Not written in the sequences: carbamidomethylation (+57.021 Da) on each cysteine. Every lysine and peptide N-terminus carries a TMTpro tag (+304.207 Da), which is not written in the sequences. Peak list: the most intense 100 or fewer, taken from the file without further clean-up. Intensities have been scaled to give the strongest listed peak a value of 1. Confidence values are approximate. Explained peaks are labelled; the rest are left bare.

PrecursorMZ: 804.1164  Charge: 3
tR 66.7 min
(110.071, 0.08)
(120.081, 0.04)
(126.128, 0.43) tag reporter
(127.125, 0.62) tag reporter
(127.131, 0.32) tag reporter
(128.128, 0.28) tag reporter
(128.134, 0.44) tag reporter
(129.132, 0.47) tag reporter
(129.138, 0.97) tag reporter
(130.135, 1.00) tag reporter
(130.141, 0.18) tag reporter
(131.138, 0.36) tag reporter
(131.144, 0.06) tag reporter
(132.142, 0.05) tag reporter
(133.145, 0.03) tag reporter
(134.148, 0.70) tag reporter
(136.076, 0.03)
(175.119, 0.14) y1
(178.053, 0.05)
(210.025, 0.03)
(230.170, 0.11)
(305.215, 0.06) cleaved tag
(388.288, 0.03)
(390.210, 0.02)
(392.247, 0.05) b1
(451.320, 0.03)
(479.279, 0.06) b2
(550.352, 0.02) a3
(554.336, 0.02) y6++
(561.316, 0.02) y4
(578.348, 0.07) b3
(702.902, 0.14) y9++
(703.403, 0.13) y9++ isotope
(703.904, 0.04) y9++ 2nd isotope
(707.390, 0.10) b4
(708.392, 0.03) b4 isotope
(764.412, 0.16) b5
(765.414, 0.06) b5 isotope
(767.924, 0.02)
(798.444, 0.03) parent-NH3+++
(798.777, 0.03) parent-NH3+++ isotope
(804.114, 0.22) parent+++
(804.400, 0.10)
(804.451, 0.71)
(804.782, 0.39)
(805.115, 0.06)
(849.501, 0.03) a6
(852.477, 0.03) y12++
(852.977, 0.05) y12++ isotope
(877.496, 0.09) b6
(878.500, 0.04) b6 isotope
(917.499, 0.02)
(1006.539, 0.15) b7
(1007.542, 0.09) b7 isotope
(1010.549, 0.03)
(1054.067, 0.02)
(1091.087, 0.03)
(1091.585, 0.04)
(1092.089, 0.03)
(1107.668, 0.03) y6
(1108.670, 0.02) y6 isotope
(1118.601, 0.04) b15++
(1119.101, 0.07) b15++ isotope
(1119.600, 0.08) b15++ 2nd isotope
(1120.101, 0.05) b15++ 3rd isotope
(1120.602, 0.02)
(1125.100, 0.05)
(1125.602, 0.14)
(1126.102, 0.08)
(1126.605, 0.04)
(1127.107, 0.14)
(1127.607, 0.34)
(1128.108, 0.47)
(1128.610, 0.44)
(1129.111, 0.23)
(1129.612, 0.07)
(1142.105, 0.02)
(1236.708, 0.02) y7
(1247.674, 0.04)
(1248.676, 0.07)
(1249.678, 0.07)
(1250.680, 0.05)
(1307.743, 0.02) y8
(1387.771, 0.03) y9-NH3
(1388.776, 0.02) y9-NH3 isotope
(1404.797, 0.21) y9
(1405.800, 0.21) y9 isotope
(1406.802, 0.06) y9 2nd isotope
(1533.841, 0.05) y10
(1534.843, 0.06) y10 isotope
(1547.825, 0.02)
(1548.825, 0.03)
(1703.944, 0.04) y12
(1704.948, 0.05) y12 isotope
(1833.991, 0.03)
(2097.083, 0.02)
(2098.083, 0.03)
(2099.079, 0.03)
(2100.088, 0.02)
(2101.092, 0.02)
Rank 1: SSVEGLEPAENKCLLR
Match probability: 99%
PTMs: only the fixed ones; Elemental formula: C91[13C]14H178N24[15N]4O33S; Protein match: Signal recognition particle 14 kDa protein (Srp14, P16254); Location: 44-59; Organism: Mus musculus

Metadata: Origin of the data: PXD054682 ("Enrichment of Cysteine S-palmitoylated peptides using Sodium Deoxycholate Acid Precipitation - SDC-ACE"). The study's record names Acyrthosiphon pisum and Mus musculus. The sample was digested using trypsin. The fragments were produced by HCD.